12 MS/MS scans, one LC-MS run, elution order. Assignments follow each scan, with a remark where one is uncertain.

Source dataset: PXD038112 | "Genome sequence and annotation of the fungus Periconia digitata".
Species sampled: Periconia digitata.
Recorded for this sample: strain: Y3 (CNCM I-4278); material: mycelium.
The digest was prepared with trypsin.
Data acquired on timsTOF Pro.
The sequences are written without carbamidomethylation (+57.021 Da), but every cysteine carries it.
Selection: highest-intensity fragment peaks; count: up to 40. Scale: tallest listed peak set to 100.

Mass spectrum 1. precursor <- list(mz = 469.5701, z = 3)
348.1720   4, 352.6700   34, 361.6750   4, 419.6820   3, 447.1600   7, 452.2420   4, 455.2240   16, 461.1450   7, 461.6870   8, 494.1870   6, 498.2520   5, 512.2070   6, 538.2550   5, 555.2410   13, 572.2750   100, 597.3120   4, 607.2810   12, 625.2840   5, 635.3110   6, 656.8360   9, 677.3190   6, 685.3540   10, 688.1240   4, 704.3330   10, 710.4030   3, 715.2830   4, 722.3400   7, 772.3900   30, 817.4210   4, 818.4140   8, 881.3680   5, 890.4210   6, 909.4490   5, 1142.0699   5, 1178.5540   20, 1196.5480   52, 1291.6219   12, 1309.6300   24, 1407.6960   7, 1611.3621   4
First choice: PISAEHSIPQGDR (confident)
Chemical formula: C59H95N19O21
Bonds covered: 6 of 12
Species: Periconia digitata
Specificity: one end was not made by the enzyme
Peak assignments:
y5	572.2750
y11	1196.5480
b7-H2O(2+)	352.6700
y7	772.3900
y12	1309.6300
y11-H2O	1178.5540
y8(2+)	455.2240
y5-NH3	555.2410
y12-H2O	1291.6219
b7-H2O	704.3330
y6	685.3540
b7	722.3400
b6	635.3110
y8	909.4490
b5	498.2520
b7(2+)	361.6750
b8-H2O	817.4210

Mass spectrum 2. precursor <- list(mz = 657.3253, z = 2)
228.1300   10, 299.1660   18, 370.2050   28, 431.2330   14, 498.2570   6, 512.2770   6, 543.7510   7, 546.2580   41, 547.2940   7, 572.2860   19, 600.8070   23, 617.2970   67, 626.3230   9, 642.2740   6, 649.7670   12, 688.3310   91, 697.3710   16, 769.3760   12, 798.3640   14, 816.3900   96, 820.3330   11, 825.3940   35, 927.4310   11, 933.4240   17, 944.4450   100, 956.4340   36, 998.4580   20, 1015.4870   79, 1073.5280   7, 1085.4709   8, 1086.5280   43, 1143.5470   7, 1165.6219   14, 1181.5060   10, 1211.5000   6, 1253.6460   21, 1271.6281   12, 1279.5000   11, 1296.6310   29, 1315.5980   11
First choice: [Carbamyl]-ALAAQQAADQQR (fairly confident)
Chemical formula: C52H88N20O20
Bonds covered: 8 of 11
Species: Periconia digitata
Peak assignments:
y8	944.4450
y7	816.3900
y6	688.3310
y9	1015.4870
y5	617.2970
y10	1086.5280
y4	546.2580
b4	370.2050
y9-NH3	998.4580
b3	299.1660
y3	431.2330
y8-NH3	927.4310
b2	228.1300
b6	626.3230
b5	498.2570

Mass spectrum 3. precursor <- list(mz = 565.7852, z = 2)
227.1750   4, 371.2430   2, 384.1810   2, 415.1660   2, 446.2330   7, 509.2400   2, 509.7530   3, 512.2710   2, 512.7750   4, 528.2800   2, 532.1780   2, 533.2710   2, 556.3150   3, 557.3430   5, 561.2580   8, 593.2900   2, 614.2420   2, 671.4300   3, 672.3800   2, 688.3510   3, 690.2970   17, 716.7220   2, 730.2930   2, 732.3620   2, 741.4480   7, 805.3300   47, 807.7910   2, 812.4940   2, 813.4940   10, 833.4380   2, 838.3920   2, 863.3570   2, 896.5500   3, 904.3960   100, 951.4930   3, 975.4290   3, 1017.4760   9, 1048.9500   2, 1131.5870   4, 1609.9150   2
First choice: LIVDEDAEAR (confident)
Chemical formula: C47H79N13O19
Bonds covered: 6 of 9
Species: Periconia digitata
Specificity: one end was not made by the enzyme
Peak assignments:
y8	904.3960
y7	805.3300
y6	690.2970
y9	1017.4760
y5	561.2580
y4	446.2330
b2	227.1750
y9(2+)	509.2400

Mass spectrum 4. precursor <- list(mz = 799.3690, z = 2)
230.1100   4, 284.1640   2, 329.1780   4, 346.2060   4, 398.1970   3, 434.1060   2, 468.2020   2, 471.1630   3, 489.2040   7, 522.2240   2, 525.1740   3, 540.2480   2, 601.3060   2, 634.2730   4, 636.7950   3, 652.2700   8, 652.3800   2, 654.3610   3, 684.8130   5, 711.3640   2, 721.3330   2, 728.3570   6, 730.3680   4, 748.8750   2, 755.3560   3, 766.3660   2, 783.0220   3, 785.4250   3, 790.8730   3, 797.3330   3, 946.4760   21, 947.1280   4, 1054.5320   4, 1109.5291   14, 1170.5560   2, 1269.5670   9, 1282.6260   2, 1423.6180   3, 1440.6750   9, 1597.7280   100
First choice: SAAVCYFATDIHSR (fairly confident)
Chemical formula: C69H104N20O22S
Bonds covered: 6 of 13
Species: Periconia digitata
Specificity: one end was not made by the enzyme
Peak assignments:
p	1597.7280
y8	946.4760
y9	1109.5291
y10	1269.5670
b6	652.2700
b5	489.2040
y6	728.3570
y11(2+)	684.8130
b4	329.1780
b3	230.1100
b6-H2O	634.2730
p-NH3(2+)	790.8730
b13	1423.6180
internal CYF	471.1630

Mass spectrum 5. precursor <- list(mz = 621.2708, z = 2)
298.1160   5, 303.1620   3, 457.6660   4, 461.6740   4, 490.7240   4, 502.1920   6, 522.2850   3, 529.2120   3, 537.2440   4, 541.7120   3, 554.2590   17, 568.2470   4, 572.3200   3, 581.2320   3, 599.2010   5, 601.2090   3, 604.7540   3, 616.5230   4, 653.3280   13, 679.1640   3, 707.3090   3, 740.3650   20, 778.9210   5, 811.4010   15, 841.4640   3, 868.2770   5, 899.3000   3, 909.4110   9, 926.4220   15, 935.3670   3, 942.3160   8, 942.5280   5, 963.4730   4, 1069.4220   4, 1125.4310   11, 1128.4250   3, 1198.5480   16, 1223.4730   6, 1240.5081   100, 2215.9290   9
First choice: EWDASVNHLGN (confident)
Chemical formula: C53H76N16O19
Bonds covered: 6 of 10
Species: Periconia digitata
Specificity: one end was not made by the enzyme
Peak assignments:
y7	740.3650
y5	554.2590
y9	926.4220
y8	811.4010
y6	653.3280
y9-NH3	909.4110
b4	502.1920
b2-H2O	298.1160
y5-NH3	537.2440
b8-NH3(2+)	461.6740
y3	303.1620

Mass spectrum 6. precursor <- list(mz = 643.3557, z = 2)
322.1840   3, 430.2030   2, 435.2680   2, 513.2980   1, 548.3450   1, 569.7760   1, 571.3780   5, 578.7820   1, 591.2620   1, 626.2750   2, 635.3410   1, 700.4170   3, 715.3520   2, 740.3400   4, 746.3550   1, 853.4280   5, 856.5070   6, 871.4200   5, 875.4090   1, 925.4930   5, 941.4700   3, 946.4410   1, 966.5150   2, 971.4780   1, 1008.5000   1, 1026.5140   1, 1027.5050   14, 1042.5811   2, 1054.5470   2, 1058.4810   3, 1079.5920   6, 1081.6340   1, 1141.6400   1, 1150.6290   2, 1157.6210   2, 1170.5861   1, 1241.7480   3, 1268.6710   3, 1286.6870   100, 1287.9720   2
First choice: KDWGVEPITLK (fairly confident)
Chemical formula: C60H96N14O17
Bonds covered: 6 of 10
Species: Periconia digitata
Specificity: one end was not made by the enzyme
Peak assignments:
y8	856.5070
y5	571.3780
y6	700.4170
y10	1157.6210
b3	430.2030
y9	1042.5811
b6	715.3520
b9-H2O	1008.5000
b9	1026.5140

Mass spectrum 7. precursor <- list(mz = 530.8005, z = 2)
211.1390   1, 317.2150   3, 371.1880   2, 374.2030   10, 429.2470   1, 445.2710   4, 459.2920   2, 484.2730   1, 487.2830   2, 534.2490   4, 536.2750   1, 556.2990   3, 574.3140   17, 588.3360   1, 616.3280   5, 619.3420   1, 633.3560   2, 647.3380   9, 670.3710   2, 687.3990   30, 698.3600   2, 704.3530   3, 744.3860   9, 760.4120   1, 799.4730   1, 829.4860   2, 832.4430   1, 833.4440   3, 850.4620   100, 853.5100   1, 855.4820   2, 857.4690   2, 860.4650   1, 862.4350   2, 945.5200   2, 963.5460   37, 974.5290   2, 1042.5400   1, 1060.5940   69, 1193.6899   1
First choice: PLYIEQLGK (confident)
Chemical formula: C50H81N11O14
Bonds covered: 7 of 8
Species: Periconia digitata
Peak assignments:
y7	850.4620
p	1060.5940
y8	963.5460
y6	687.3990
y5	574.3140
b3	374.2030
b6	744.3860
b5	616.3280
internal YIEQ	534.2490
y4	445.2710
y7-NH3	833.4440
y3	317.2150
y5-H2O	556.2990
b4	487.2830
internal IEQ	371.1880
b7	857.4690
a4	459.2920
y8-H2O	945.5200
y6-NH3	670.3710
b2	211.1390
a5	588.3360
internal IEQL	484.2730
y7-H2O	832.4430

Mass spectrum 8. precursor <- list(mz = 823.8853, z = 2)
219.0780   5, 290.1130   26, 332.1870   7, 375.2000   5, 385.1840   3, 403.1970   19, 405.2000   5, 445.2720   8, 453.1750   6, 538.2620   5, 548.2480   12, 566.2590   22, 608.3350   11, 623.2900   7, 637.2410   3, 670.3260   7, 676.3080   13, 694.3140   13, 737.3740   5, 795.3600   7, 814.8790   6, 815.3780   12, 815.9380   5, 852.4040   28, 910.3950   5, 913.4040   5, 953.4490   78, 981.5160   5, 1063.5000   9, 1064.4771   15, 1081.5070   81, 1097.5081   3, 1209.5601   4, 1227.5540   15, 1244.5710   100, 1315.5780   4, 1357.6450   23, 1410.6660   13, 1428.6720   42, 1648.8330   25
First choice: SMALYQTDEYINAK (confident)
Chemical formula: C72H111N17O25S
Bonds covered: 10 of 13
Species: Periconia digitata
Specificity: one end was not made by the enzyme
Peak assignments:
y10	1244.5710
y9	1081.5070
y8	953.4490
y12	1428.6720
y7	852.4040
b3	290.1130
y11	1357.6450
b5	566.2590
b4	403.1970
y10-NH3	1227.5540
y9-NH3	1064.4771
y12-H2O	1410.6660
b6	694.3140
b6-H2O	676.3080
p-NH3(2+)	815.3780
b5-H2O	548.2480
y5	608.3350
y9-H2O	1063.5000
y4	445.2720
b7	795.3600
y3	332.1870
y11-H2O(2+)	670.3260
p-H2O(2+)	814.8790
b2	219.0780
b8	910.3950
a4	375.2000
a5	538.2620
y6	737.3740
b11	1315.5780
b4-H2O	385.1840

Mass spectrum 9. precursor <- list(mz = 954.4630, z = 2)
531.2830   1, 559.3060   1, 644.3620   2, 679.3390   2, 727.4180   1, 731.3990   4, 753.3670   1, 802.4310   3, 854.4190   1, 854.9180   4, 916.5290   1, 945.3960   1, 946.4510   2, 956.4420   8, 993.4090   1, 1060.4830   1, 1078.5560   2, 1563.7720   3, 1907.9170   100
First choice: SIGSGANNEYLASIEQVR (fairly confident)
Chemical formula: C80H130N24O30
Bonds covered: 7 of 17
Species: Periconia digitata
Specificity: one end was not made by the enzyme
Peak assignments:
p	1907.9170
y6	731.3990
y7	802.4310
y14	1563.7720
y5	644.3620
b10	993.4090
y4	531.2830
y16(2+)	854.4190

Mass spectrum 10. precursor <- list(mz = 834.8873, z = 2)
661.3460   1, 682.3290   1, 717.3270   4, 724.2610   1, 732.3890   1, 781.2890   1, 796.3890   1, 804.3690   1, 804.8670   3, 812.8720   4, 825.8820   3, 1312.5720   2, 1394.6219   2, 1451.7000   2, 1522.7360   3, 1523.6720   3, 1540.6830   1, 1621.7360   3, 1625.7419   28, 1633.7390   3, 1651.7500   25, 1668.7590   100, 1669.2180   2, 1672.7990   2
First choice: IAELENTIAGLQSEK, carrying an iron(III) ion in place of three protons (+52.911 Da) at an undetermined site (tentative)
Peak assignments:
p	1668.7590
p-H2O(2+)	825.8820
y6	661.3460
y7	732.3890

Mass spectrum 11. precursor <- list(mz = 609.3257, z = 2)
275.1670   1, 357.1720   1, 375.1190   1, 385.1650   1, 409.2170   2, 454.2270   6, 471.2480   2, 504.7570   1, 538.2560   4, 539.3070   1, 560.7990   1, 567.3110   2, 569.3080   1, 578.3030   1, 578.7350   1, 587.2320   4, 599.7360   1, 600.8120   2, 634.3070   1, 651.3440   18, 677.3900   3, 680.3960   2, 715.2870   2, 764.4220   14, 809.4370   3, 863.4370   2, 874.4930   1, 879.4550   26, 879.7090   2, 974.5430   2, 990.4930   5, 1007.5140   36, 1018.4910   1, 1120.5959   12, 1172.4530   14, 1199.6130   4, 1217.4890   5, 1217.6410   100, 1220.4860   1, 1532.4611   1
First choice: PLQDILEAYR (confident)
Chemical formula: C55H88N14O17
Bonds covered: 7 of 9
Species: Periconia digitata
Peak assignments:
p	1217.6410
y8	1007.5140
y7	879.4550
y5	651.3440
y6	764.4220
y9	1120.5959
b4	454.2270
y8-NH3	990.4930
y4	538.2560
b7	809.4370
b6	680.3960
y3	409.2170
p-NH3(2+)	600.8120
b5	567.3110
y9(2+)	560.7990

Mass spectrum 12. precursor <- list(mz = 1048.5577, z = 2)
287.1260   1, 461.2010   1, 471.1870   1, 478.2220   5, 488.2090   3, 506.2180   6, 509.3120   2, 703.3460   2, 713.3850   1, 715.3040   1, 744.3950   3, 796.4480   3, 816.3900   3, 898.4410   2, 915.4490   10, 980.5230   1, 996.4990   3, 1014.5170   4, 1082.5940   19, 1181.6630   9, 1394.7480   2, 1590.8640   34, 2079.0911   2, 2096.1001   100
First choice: GFDSVPVNVVPVAAQQIAER (fairly confident)
Chemical formula: C93H150N26O29
Bonds covered: 6 of 19
Species: Periconia digitata
Specificity: one end was not made by the enzyme
Peak assignments:
p	2096.1001
y15	1590.8640
y10	1082.5940
b9	915.4490
y11	1181.6630
b5	506.2180
b10	1014.5170
b5-H2O	488.2090
b8	816.3900
y6	744.3950
b10-H2O	996.4990
y13	1394.7480
b9-NH3	898.4410